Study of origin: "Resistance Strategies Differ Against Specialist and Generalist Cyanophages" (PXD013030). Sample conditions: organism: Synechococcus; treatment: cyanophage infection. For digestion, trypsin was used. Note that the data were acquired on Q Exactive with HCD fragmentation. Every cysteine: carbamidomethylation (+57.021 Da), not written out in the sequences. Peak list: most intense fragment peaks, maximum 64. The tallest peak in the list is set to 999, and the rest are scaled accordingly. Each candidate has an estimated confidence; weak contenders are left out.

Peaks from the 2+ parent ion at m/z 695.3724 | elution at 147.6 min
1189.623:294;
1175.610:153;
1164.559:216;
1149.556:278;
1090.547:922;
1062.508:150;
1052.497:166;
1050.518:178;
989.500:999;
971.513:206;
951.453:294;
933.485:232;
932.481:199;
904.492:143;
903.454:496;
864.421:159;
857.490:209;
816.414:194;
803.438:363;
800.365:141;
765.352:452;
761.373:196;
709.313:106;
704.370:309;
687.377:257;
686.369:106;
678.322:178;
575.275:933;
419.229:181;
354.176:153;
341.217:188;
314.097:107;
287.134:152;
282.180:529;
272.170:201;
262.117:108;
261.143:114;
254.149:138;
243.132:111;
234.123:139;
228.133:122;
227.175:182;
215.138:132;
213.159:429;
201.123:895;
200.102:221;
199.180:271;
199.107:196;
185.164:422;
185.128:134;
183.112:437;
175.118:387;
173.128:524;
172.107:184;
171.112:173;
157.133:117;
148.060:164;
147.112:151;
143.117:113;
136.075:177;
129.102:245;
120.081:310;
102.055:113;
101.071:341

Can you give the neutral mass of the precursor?
1388.730 Da = 2 × (m/z − 1.00728).

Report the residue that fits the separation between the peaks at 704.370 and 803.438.
Gap 99.068: valine (V), residue mass 99.068.

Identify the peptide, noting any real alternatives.
VTVTGEVERPGVF, 99%

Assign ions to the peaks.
{"imm E": 102.055, "imm F": 120.081, "a2": 173.128, "b2-H2O": 183.112, "b2": 201.123, "internal PGV": 254.149, "b3-H2O": 282.180, "y4": 419.229, "b7": 686.369, "y6": 704.370, "y7": 803.438, "y8": 932.481, "y8 M+1": 933.485, "b9": 971.513, "y9": 989.500, "y10": 1090.547, "y11": 1189.623}

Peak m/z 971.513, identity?
The ion observed at m/z 971.513 is b9. It represents the first 9 residues (VTVTGEVER), charge 1+.

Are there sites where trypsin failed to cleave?
Count: 0.